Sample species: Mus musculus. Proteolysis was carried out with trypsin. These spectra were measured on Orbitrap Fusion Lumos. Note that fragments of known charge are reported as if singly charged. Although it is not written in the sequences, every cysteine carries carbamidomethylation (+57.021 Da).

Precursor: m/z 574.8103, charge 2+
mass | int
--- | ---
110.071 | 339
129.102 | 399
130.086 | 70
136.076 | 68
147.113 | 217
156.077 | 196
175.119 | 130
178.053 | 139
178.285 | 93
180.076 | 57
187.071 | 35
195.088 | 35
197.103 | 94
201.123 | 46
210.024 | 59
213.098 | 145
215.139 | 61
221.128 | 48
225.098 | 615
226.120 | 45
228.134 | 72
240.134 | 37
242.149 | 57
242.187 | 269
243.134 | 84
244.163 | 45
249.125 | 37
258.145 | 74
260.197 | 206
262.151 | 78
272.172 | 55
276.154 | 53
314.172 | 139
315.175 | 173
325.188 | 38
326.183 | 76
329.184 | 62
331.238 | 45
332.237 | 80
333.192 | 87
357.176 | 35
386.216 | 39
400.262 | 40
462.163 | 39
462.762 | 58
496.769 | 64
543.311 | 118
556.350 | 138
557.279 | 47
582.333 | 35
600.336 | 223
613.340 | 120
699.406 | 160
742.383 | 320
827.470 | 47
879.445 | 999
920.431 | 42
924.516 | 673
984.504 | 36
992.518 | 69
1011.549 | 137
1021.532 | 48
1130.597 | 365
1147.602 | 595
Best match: HSPQVGPGLEK
Estimated confidence: 0.90
Modifications: none
Molecular formula: C50H81N15O16
Theoretical neutral mass: 1147.5986 Da
Error: +6.5 ppm
Intensity explained: 36%
Backbone bonds with an ion: 8 of 10
Protein match: Kinesin-like protein KIF20A (Kif20a, P97329)
Residues: 526-536
Observed mass: 1147.606 Da
Stretches of unproven order: P7-L9
Ions assigned: 147.113 = y1, 276.154 = y2, 543.311 = y5, 600.336 = y6, 699.406 = y7, 827.470 = y8, 924.516 = y9, 462.762 = y9(2+), 1011.549 = y10, 225.098 = b2, 129.102 = y1-H2O, 130.086 = y1-NH3, 258.145 = y2-H2O, 197.103 = a2, 325.188 = PQV internal, 110.071 = imm. H